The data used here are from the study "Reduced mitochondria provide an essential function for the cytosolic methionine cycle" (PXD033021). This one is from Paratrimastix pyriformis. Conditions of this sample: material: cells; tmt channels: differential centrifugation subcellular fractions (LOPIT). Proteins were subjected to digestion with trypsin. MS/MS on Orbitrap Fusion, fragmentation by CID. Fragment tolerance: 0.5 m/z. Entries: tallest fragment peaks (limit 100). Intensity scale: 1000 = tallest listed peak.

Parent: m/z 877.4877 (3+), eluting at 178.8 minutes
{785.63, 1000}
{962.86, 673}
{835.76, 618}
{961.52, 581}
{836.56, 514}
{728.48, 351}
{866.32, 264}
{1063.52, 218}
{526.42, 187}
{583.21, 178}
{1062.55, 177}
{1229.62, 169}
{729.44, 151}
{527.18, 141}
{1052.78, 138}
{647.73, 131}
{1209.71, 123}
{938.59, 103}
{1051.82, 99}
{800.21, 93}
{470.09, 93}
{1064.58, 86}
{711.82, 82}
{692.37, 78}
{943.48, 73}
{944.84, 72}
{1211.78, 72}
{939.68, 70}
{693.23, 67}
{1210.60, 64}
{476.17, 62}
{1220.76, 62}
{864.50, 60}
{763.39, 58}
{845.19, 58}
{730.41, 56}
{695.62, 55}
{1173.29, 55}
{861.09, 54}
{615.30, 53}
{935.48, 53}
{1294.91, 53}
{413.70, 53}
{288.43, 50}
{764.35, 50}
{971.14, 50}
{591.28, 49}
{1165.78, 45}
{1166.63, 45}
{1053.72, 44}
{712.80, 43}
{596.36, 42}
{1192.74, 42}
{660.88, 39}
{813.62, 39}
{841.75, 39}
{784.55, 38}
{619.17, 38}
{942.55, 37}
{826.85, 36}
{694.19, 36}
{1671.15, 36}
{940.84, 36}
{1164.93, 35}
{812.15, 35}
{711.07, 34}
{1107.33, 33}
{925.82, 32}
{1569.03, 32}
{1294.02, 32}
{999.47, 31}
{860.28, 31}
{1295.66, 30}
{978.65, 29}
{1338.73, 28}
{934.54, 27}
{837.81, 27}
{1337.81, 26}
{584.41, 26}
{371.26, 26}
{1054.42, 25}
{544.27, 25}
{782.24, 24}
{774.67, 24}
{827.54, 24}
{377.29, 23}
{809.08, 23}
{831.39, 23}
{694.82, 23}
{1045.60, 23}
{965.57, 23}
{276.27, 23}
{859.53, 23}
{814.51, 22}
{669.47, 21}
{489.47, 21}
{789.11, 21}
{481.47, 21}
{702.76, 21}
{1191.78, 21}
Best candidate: [TMT6plex]-SLNALPLILEQFTPTATDGMIR (prob. 0.99)
Modifications: a TMT 6/10/11-plex tag on the N-terminus | Formula: C115[13C]4H197N28[15N]O35S | Theoretical neutral mass: 2629.4352 Da | Matched intensity: 36% | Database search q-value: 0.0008 | Protein: Importin subunit alpha (PAPYR_148, A0ABQ8UV00) | Protein positions: 202-223 | Species: Paratrimastix pyriformis | Neutral mass: 2629.441 Da | Termini: one end was not made by the enzyme | Stretches of unproven order: S1-N3, P6-L7, D18-R22
What each peak is: 470.09 is b7(2+), 526.42 is b3-H2O or b8(2+), 544.27 is b3, 583.21 is b9(2+), 591.28 is y5, 615.30 is b4, 669.47 is y12(2+), 692.37 is y6, 711.82 is b11(2+), 728.48 is b5, 729.44 is b5 M+1, 763.39 is y7, 835.76 is b13(2+), 864.50 is y8, 934.54 is b15(2+), 938.59 is b7, 939.68 is b7 M+1, 961.52 is y9, 1051.82 is b8, 1062.55 is y10, 1209.71 is y11, 1210.60 is y11 M+1, 1337.81 is y12, 1569.03 is b12